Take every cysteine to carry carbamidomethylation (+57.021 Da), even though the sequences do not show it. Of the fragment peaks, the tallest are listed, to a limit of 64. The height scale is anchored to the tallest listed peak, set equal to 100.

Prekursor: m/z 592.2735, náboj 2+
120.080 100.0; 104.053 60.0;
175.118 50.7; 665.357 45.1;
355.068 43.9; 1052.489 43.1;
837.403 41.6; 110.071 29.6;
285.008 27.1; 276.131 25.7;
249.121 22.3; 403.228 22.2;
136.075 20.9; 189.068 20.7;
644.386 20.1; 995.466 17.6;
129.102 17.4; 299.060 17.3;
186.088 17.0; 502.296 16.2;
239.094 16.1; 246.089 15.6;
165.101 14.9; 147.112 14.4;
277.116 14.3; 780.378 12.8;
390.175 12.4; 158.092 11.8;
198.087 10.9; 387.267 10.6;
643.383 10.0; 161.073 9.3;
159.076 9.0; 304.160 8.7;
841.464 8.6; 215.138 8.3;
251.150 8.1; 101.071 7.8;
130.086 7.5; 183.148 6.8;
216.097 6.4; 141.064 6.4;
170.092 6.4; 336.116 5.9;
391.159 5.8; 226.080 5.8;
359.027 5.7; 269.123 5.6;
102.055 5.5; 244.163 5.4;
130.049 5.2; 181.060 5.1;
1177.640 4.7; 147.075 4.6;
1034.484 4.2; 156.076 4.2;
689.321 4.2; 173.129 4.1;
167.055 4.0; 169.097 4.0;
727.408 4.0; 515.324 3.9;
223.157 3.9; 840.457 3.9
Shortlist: {"MGGTGDYVVER": "99%"}
Elemental formula: C49H78N14O18S; Monoisotopic mass: 1182.5339 Da; Error: -1.2 ppm; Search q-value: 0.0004; Order not shown by the fragments: none
Fragment matches: imm(E) (102.055) | imm(M) (104.053) | imm(Y) (136.075) | int(GT-H2O) (141.064) | y1-NH3 (158.092) | int(GT) (159.076) | a2 (161.073) | y1 (175.118) | b2 (189.068) | int(GGT-H2O) (198.087) | int(GGT) (216.097) | b3 (246.089) | y2 (304.160) | int(GDY) (336.116) | y3 (403.228) | y4 (502.296) | y5 (665.357) | y6 (780.378) | y7 (837.403) | y9 (995.466) | y10-H2O (1034.484) | y10 (1052.489)

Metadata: The proteins were cleaved with trypsin. Acquisition instrument: Q Exactive. Fragment m/z values are singly charged equivalents where a charge could be assigned, and as recorded otherwise.